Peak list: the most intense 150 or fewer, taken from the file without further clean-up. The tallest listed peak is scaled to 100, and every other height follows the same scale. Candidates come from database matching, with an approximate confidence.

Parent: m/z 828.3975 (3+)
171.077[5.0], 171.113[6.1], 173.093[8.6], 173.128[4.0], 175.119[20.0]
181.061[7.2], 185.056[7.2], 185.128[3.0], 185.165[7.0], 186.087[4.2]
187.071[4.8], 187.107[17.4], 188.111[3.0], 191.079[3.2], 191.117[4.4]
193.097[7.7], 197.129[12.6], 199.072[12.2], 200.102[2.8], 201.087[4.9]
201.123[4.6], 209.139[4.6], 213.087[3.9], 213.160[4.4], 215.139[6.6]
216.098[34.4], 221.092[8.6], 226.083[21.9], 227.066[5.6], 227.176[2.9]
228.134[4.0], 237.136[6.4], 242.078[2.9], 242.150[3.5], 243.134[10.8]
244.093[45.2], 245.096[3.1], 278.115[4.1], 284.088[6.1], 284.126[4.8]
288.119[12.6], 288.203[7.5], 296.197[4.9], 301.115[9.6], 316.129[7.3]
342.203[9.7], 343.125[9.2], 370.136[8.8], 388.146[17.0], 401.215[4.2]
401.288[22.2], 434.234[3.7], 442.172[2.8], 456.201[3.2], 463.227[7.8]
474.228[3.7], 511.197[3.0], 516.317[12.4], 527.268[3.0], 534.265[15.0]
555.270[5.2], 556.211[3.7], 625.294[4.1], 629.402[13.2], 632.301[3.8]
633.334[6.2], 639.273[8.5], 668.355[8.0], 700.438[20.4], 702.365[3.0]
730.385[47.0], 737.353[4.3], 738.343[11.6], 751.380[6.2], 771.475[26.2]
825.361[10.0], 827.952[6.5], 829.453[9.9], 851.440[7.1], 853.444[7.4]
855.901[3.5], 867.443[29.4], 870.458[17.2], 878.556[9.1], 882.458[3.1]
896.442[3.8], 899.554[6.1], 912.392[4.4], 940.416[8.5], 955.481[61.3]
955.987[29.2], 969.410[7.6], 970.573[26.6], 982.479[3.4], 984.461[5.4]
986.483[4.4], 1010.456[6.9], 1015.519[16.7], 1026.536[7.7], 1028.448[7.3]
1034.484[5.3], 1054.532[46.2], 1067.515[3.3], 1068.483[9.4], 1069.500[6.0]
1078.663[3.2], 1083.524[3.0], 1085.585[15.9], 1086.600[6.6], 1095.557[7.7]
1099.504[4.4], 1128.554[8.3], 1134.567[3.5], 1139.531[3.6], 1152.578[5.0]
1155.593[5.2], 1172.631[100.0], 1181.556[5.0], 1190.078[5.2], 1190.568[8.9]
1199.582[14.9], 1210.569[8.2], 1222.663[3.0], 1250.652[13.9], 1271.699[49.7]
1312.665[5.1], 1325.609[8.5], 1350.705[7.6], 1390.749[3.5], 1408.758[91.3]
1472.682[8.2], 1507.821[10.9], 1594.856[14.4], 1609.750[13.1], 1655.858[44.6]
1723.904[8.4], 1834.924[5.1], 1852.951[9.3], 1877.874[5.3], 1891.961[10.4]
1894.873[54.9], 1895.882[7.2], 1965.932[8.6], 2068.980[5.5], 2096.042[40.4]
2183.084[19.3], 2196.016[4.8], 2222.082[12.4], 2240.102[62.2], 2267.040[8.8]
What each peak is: 175.119 -> y_1 | 288.203 -> y_2 | 401.288 -> y_3 | 516.317 -> y_4 | 629.402 -> y_5 | 700.438 -> y_6 | 771.475 -> y_7 | 970.573 -> y_9 | 1085.585 -> y_10 | 1172.631 -> y_11 | 1271.699 -> y_12 | 1408.758 -> y_13 | 1507.821 -> y_14 | 1594.856 -> y_15 | 1723.904 -> y_16 | 1852.951 -> y_17 | 955.481 -> y_18 2+ | 2096.042 -> y_19 | 2183.084 -> y_20 | 2240.102 -> y_21 | 244.093 -> b_2 | 301.115 -> b_3 | 388.146 -> b_4 | 2196.016 -> b_21 | 1155.593 -> y_11-NH3 | 1390.749 -> y_13-H2O | 853.444 -> y_16-H2O 2+ | 1834.924 -> y_17-H2O | 1891.961 -> y_18-H2O | 1083.524 -> y_20-NH3 2+ | 2222.082 -> y_21-H2O | 226.083 -> b_2-H2O | 227.066 -> b_2-NH3 | 284.088 -> b_3-NH3 | 370.136 -> b_4-H2O | 556.211 -> b_5-H2O | 216.098 -> a_2 | 185.128 -> internal AI | 187.071 -> internal EG | 187.107 -> internal SV | 200.102 -> internal AQ | 209.139 -> internal VH-CO | 227.176 -> internal LL | 237.136 -> internal VH | 342.203 -> internal IDL | 188.111 -> internal SV iso1 | 245.096 -> b_2 iso1 | 955.987 -> y_18 2+ iso1
Top hit: NEGSWGEESVHVSDAQAAIDLLR (99%)
Modifications: none
Calculated mass: 2482.1724 Da
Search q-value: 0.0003
Species: Streptomyces rimosus
Stretches of unproven order: N1-E2, A15-Q16

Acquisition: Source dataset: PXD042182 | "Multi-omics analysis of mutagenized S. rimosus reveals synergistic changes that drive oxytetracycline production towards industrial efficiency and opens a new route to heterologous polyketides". Sampled organism(s): Streptomyces rimosus subsp. rimosus. Proteins were cut into peptides with trypsin. Run on Q Exactive HF. Multiply charged fragments may be listed at their singly charged m/z, since the data were charge-deconvoluted.